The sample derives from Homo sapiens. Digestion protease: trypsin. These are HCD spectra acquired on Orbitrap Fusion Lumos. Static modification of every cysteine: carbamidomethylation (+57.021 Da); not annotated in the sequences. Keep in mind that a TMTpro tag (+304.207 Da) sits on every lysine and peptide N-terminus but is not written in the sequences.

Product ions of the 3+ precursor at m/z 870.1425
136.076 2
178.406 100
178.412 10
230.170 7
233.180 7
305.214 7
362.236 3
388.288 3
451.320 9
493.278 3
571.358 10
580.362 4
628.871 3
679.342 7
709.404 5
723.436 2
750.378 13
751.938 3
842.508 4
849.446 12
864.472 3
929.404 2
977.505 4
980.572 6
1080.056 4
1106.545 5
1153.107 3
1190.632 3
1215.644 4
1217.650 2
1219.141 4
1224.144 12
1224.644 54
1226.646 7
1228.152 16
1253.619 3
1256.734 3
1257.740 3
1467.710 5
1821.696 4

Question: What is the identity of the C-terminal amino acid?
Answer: It is lysine (K).

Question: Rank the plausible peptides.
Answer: {"GMGEAVQEFVDKEEK": "confident"}

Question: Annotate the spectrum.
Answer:
| m/z | ion |
|---|---|
| 451.32 | y1 |
| 580.36 | y2 |
| 709.40 | y3 |
| 571.36 | y4++ |
| 1256.73 | y5 |
| 628.87 | y5++ |
| 751.94 | y7++ |
| 362.24 | b1 |
| 493.28 | b2 |
| 679.34 | b4 |
| 750.38 | b5 |
| 849.45 | b6 |
| 977.51 | b7 |
| 1106.55 | b8 |
| 1253.62 | b9 |
| 1467.71 | b11 |
| 864.47 | prec-NH3+++ |
| 305.21 | tag ion |
| 1257.74 | y5 13C |

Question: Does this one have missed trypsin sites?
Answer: Total missed: 1 (after K12).

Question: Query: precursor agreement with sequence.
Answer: Computed m/z 870.1418, giving +0.8 ppm error.

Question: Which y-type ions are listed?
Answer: y1, y2, y3, y4, y5 and y7.

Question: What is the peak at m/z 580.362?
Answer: The m/z 580.362 peak is y2, meaning the last 2 residues (EK), charge 1+.